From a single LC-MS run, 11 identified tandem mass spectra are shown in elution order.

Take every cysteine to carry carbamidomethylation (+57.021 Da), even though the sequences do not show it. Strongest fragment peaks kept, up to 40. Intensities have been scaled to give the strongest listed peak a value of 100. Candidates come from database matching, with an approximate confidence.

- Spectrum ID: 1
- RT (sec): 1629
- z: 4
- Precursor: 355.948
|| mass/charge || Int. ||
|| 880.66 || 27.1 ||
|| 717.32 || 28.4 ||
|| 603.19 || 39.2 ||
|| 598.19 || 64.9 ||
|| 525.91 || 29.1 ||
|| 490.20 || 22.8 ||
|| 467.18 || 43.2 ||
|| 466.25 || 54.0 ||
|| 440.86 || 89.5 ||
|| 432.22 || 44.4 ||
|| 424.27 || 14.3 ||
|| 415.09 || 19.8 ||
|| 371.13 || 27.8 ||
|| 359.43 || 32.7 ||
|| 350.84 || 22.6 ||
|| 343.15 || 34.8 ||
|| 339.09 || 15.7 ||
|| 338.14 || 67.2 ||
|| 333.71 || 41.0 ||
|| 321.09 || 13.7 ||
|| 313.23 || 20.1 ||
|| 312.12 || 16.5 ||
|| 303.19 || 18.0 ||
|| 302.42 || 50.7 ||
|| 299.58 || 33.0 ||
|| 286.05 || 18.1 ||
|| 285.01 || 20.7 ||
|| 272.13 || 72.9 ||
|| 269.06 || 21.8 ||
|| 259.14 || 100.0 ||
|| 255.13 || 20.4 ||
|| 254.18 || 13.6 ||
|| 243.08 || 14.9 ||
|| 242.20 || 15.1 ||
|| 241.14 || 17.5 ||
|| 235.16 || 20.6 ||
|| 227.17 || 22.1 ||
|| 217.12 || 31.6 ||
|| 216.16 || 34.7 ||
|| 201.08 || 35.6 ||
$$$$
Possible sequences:
  SLAVAVYNHYKR, 99%
PTMs: none | Calculated monoisotopic mass: 1419.7623 Da | Bond coverage: 9 of 11
Ion assignments: 201.08 b2 | 254.18 b3-18 | 272.13 b3 | 303.19 y2 | 371.13 b4 | 424.27 b5-18 | 440.86 y6^2 | 466.25 y3 | 490.20 y7^2 | 525.91 y8^2 | 603.19 y4 | 717.32 y5

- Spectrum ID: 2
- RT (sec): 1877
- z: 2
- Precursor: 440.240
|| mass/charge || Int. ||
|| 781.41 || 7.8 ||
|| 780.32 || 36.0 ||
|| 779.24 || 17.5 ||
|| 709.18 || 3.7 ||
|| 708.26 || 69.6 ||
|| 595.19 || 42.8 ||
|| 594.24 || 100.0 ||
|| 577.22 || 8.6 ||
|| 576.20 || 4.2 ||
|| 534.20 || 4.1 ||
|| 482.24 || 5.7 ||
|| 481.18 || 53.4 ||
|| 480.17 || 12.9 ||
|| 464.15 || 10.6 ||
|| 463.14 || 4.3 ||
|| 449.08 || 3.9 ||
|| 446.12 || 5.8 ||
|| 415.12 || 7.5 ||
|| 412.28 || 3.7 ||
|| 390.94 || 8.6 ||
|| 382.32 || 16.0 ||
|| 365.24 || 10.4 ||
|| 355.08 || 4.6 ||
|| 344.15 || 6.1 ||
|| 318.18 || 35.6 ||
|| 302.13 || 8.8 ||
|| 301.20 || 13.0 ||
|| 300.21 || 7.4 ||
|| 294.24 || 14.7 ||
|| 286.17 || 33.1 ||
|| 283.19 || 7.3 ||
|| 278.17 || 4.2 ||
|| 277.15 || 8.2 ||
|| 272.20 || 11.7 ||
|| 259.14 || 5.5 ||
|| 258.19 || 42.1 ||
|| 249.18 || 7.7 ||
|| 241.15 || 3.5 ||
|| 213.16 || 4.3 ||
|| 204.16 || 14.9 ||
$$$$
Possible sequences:
  VWIYNGK, 99%
PTMs: none | Calculated monoisotopic mass: 878.4650 Da | Bond coverage: 5 of 6
Ion assignments: 204.16 y2 | 241.15 y4^2 | 258.19 a2 | 286.17 b2 | 300.21 y3-18 | 301.20 y3-17 | 318.18 y3 | 390.94 y6^2 | 464.15 y4-17 | 481.18 y4 | 482.24 y4 iso1 | 577.22 y5-17 | 594.24 y5 | 595.19 y5 iso1 | 780.32 y6 | 781.41 y6 iso1

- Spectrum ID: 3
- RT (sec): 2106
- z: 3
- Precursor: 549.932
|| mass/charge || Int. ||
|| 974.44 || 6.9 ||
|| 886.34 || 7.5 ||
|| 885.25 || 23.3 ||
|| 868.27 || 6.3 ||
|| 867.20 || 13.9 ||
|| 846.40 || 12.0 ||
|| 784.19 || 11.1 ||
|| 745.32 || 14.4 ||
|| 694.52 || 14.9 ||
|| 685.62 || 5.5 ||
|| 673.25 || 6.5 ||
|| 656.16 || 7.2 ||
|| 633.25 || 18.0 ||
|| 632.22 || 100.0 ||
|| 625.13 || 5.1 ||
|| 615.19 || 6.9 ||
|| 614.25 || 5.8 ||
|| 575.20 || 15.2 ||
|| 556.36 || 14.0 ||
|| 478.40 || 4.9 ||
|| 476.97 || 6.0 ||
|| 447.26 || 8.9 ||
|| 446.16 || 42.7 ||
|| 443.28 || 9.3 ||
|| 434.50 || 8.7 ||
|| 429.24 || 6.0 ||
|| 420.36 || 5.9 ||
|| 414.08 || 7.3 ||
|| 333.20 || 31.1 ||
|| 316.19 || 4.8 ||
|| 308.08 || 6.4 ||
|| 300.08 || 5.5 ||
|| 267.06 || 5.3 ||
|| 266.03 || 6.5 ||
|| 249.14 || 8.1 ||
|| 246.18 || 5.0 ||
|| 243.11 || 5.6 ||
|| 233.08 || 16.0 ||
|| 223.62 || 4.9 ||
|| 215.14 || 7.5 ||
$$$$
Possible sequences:
  EMFEHQTLGELSAR, 99%
PTMs: none | Calculated monoisotopic mass: 1646.7723 Da | Bond coverage: 10 of 13
Ion assignments: 223.62 y4^2 | 233.08 a2 | 246.18 y2 | 333.20 y3 | 429.24 y4-17 | 443.28 b7-18^2 | 446.16 y4 | 447.26 y4 iso1 | 556.36 y10^2 | 575.20 y5 | 614.25 y6-18 | 615.19 y6-17 | 632.22 y6 | 633.25 y6 iso1 | 656.16 b5-18 | 694.52 y12^2 | 745.32 y7 | 784.19 b6-18 | 846.40 y8 | 885.25 b7-18 | 886.34 b7-18 iso1 | 974.44 y9

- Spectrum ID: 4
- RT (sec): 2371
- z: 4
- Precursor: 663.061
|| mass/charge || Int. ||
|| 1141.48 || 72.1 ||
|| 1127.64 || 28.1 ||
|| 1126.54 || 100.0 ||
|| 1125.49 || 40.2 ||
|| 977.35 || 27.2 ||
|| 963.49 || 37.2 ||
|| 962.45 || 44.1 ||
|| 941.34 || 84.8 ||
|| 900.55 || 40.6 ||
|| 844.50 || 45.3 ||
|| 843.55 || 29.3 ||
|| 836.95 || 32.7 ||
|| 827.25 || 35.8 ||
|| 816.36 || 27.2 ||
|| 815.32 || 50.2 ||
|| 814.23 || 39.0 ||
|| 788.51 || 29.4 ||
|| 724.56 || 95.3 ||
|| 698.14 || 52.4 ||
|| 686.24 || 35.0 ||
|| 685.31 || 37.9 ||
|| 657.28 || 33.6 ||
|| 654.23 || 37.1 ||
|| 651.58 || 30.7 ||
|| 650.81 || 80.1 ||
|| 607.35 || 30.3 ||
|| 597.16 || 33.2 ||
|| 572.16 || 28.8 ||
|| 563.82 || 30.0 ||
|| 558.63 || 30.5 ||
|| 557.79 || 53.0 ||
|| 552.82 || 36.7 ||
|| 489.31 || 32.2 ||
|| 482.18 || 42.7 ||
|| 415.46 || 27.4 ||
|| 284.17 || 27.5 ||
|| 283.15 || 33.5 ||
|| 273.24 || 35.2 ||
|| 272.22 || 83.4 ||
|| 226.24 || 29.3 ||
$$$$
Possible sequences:
  FMHHYNFPQFSVGETGPMRGPGR, 90%
PTMs: none | Calculated monoisotopic mass: 2648.2165 Da | Bond coverage: 8 of 22
Ion assignments: 415.46 b6^2 | 489.31 b7^2 | 557.79 y11^2 | 607.35 y12^2 | 650.81 y13^2 | 724.56 y14^2 | 788.51 y15^2 | 827.25 y8 | 836.95 y16^2 | 977.35 b7

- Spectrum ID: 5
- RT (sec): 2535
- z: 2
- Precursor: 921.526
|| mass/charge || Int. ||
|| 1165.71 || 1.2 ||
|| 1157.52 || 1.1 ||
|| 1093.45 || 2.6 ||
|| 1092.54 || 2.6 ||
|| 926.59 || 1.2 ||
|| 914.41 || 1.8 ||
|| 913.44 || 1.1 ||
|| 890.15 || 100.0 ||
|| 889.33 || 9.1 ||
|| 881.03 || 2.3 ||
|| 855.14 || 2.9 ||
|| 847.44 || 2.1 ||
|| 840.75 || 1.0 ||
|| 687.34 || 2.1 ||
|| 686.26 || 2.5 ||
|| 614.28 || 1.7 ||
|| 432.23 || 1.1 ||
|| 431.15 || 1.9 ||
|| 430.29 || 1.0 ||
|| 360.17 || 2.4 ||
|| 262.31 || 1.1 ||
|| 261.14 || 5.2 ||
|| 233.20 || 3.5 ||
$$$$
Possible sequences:
  FLVAVRPGLM[Oxidation]QPSLAAR, 90%
PTMs: oxidation on M10 | Calculated monoisotopic mass: 1841.0346 Da | Bond coverage: 6 of 16
Ion assignments: 233.20 a2 | 261.14 b2 | 360.17 b3 | 430.29 y4 | 614.28 y6 | 686.26 b6 | 889.33 y8

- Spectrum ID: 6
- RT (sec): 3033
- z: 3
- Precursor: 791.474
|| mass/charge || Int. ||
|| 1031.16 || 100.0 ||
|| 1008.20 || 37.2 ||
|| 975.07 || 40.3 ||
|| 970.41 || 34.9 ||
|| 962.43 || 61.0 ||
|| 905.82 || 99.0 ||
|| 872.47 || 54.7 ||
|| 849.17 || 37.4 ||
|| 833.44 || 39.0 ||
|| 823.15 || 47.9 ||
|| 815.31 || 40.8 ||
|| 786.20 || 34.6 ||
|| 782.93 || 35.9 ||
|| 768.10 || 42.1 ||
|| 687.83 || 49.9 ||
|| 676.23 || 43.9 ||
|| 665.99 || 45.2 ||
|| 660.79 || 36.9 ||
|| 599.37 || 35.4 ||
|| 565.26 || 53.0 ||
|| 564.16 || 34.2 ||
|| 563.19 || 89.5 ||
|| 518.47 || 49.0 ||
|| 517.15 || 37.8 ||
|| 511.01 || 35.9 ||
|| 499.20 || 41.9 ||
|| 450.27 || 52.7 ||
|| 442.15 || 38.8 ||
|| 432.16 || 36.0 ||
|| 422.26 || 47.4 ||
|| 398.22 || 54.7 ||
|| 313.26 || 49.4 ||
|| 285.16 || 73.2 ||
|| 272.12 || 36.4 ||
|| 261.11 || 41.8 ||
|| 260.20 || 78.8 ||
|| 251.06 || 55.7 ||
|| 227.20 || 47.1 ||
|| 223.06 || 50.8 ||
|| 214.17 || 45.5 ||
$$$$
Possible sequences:
  AAGIHLIIATQRPSVDVITGVIK, 90%
PTMs: none | Calculated monoisotopic mass: 2371.3951 Da | Bond coverage: 8 of 22
Ion assignments: 260.20 y2 | 313.26 b4 | 450.27 b5 | 517.15 y5 | 563.19 b6 | 564.16 b6 iso1 | 768.10 y22^3 | 849.17 y16^2 | 872.47 b17^2 | 905.82 y17^2 | 962.43 y18^2

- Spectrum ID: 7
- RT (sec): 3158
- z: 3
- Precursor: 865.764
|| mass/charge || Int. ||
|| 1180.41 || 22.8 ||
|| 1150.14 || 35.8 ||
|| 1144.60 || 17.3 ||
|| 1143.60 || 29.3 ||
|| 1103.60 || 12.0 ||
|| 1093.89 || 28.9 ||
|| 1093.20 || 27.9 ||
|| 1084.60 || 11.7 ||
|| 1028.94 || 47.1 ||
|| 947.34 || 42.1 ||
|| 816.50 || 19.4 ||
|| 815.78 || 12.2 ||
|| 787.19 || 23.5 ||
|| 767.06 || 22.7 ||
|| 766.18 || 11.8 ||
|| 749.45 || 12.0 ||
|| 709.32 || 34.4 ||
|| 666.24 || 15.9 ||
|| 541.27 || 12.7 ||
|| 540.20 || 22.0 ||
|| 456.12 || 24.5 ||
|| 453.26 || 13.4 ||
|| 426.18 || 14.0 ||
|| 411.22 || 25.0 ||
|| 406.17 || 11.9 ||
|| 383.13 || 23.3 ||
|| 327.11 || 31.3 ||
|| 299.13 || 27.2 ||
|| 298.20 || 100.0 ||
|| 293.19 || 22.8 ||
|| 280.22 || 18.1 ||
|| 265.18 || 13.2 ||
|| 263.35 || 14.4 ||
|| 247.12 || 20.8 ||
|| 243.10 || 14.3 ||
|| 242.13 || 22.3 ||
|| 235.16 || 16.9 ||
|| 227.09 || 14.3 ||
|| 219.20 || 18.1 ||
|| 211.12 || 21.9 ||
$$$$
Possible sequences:
  SPLIEYYVVDSWGTYRPTGTYK, 90%
PTMs: none | Calculated monoisotopic mass: 2594.2693 Da | Bond coverage: 7 of 21
Ion assignments: 280.22 b3-18 | 293.19 y2-17 | 298.20 b3 | 411.22 y3 or b4 | 540.20 b5 | 666.24 y6 | 709.32 y12^2 | 815.78 y14^2 | 947.34 y16^2 | 1028.94 y17^2 | 1093.20 y18^2 or b19^2 | 1143.60 y10 | 1144.60 y10 iso1

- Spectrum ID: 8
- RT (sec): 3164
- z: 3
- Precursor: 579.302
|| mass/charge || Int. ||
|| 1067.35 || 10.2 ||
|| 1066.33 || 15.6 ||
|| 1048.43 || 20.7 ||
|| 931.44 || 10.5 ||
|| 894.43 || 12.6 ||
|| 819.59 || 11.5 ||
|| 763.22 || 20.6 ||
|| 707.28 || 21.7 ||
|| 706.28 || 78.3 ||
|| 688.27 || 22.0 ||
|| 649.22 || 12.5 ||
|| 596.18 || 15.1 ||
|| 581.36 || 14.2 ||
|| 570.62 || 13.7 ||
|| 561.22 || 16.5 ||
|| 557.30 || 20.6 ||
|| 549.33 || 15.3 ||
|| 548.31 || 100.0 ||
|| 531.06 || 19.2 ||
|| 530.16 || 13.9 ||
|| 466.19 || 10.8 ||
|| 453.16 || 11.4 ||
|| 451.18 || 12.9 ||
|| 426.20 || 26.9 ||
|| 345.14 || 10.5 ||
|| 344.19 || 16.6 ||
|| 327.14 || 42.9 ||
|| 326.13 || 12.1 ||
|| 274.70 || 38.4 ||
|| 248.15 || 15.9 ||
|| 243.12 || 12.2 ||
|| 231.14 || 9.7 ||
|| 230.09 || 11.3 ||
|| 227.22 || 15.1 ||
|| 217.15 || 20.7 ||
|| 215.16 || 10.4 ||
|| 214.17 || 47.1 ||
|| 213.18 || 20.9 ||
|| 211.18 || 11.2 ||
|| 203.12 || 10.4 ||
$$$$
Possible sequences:
  NVIVMIGDGMGTPYIR, 99%
PTMs: none | Calculated monoisotopic mass: 1734.8797 Da | Bond coverage: 10 of 15
Ion assignments: 214.17 b2 | 274.70 y4^2 | 327.14 b3 | 426.20 b4 | 451.18 y3 | 530.16 y4-18 | 548.31 y4 | 549.33 y4 iso1 | 557.30 b5 | 581.36 y11-18^2 | 649.22 y5 | 688.27 y6-18 | 706.28 y6 | 707.28 y6 iso1 | 894.43 y8 | 1048.43 y10-18 | 1066.33 y10 | 1067.35 y10 iso1

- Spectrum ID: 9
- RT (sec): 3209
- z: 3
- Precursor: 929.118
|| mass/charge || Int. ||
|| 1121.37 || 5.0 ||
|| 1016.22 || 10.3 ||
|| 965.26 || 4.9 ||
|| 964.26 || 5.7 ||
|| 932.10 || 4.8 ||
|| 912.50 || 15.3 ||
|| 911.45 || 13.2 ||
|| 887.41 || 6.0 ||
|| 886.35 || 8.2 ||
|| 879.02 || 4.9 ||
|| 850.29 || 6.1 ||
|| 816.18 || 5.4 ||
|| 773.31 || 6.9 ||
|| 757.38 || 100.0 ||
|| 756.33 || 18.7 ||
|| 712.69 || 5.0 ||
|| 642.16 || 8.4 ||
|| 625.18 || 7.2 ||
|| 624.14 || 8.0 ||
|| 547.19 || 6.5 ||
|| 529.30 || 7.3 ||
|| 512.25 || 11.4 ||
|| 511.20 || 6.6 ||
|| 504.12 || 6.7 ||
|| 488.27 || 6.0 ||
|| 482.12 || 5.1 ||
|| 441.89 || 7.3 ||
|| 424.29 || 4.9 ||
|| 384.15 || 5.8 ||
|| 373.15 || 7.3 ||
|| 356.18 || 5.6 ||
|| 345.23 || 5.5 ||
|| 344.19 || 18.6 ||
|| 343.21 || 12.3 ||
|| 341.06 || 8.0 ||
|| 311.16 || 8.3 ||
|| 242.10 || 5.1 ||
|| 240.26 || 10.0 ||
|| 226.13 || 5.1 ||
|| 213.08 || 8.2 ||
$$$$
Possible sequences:
  ETTPAAAINCFADGGTNAHLIIEGWR, 90%
PTMs: only the fixed ones | Calculated monoisotopic mass: 2784.3290 Da | Bond coverage: 7 of 25
Ion assignments: 213.08 b2-18 | 343.21 y2-18 | 344.19 y2-17 | 482.12 b5-18 | 512.25 y8^2 | 547.19 y4 | 642.16 b7 | 756.33 y6-17 | 773.31 y6 | 879.02 y16^2 | 886.35 y7 | 887.41 y7 iso1 | 1016.22 y18^2

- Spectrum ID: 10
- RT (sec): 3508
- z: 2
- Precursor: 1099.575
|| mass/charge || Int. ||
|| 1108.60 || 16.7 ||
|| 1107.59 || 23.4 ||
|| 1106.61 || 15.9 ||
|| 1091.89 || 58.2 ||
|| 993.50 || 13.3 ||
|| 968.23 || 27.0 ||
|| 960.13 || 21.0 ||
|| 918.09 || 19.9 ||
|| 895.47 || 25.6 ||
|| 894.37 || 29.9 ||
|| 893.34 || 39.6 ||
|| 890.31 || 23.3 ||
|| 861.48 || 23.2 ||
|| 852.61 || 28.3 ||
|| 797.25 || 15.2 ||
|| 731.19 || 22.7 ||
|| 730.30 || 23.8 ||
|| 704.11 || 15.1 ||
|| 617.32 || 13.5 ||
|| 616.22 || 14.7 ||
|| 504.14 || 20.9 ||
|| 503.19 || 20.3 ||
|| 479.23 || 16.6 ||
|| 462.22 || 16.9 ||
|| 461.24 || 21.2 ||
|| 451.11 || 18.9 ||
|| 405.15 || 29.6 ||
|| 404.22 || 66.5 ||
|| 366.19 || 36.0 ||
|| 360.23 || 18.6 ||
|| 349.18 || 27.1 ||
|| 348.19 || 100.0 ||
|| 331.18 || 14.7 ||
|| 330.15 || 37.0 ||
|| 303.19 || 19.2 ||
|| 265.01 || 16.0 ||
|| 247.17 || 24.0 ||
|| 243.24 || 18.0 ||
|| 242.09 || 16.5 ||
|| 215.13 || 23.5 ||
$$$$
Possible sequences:
  YTTIQNWANNVYNLVTKR, 99%
PTMs: none | Calculated monoisotopic mass: 2197.1280 Da | Bond coverage: 10 of 17
Ion assignments: 247.17 b2-18 | 265.01 b2 | 303.19 y2 | 348.19 b3-18 | 366.19 b3 | 404.22 y3 | 451.11 a4 | 461.24 b4-18 | 479.23 b4 | 503.19 y4 | 616.22 y5 | 704.11 b6-17 | 730.30 y6 | 890.31 b7-17 | 893.34 y7 | 1106.61 y9

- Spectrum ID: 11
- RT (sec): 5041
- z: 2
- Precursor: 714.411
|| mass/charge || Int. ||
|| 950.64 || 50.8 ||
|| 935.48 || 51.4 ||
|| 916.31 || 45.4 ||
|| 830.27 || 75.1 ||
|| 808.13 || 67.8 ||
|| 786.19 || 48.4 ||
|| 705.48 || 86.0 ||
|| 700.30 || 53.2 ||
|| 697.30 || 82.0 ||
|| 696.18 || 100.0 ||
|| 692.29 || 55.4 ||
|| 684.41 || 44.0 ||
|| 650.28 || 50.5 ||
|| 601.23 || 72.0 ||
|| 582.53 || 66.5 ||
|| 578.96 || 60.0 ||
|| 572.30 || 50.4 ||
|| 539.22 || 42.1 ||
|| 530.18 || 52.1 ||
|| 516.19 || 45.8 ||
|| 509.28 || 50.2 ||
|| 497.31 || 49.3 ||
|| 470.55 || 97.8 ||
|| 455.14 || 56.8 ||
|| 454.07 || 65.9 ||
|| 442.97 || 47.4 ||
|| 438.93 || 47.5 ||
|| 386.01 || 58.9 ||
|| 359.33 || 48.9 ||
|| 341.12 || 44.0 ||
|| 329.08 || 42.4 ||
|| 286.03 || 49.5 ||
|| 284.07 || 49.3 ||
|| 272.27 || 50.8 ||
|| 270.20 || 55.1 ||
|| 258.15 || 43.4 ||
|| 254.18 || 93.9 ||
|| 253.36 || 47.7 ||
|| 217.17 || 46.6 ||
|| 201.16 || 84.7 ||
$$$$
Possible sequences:
  VTALSIDGVKPEAK, 90%
PTMs: none | Calculated monoisotopic mass: 1426.8031 Da | Bond coverage: 4 of 13
Ion assignments: 201.16 b2 | 254.18 b3-18 | 272.27 b3 | 572.30 y5 | 578.96 y11^2 | 700.30 b7 | 705.48 precursor-18^2

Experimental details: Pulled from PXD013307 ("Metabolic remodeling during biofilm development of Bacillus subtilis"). The analysed material came from Bacillus subtilis subsp. subtilis NCIB 3610 = ATCC 6051 = DSM 10. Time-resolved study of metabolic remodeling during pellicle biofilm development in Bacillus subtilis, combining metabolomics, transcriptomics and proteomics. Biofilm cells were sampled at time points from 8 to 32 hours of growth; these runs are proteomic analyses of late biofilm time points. Sample conditions: strain: NCIB 3610; material: pellicle biofilm cells; time: 28 h. Digestion enzyme: trypsin. Fragmentation used: HCD. Fragment tolerance: 0.5 m/z.